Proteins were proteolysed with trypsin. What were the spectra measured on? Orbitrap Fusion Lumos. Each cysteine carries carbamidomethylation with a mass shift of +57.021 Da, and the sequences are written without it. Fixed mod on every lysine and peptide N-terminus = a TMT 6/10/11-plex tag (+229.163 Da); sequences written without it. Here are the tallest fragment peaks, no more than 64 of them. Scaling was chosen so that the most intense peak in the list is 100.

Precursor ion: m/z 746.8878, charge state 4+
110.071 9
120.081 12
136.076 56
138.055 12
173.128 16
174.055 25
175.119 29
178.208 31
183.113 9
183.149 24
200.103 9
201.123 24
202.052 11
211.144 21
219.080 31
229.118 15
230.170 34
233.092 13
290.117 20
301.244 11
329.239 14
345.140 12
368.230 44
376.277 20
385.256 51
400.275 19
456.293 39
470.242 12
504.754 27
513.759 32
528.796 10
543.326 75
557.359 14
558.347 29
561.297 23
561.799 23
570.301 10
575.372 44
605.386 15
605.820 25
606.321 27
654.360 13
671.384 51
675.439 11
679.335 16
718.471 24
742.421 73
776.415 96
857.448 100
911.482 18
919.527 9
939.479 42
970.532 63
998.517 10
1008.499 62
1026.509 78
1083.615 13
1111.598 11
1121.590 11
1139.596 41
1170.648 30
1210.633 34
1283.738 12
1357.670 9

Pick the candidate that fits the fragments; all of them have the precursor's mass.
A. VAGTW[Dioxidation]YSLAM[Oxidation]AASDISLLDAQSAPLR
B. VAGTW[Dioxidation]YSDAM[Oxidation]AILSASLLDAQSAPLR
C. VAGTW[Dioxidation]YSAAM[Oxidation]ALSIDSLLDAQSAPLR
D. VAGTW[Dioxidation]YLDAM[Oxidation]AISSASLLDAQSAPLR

Select A (VAGTW[Dioxidation]YSLAM[Oxidation]AASDISLLDAQSAPLR). The b and y ions that match come to 20 for A, 16 for B, 16 for C and 15 for D.

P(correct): 0.90
Fragment assignments: immonium Y at 136.08 | int. SL-CO at 173.13 | y1 at 175.12 | int. SL-H2O at 183.11 | int. PL-CO at 183.15 | int. AQ at 200.10 | int. SL at 201.12 | int. PL at 211.14 | int. AM[Oxidation] at 219.08 | int. DI at 229.12 | cleaved tag at 230.17 | int. AM[Oxidation]A at 290.12 | a1 at 301.24 | b1 at 329.24 | int. AASD at 345.14 | y3-NH3 at 368.23 | y3 at 385.26 | b2 at 400.28 | y4 at 456.29 | y5 at 543.33 | b4 at 558.35 | y6-NH3 at 654.36 | y6 at 671.38 | y7 at 742.42 | b5 at 776.42 | y8 at 857.45 | a6 at 911.48 | b6 at 939.48 | y9 at 970.53 | a7 at 998.52 | b7-H2O at 1008.50 | b7 at 1026.51 | y10 at 1083.62 | a8 at 1111.60 | b8-H2O at 1121.59 | b8 at 1139.60 | y11 at 1170.65 | b9 at 1210.63 | y12 at 1283.74 | b10 at 1357.67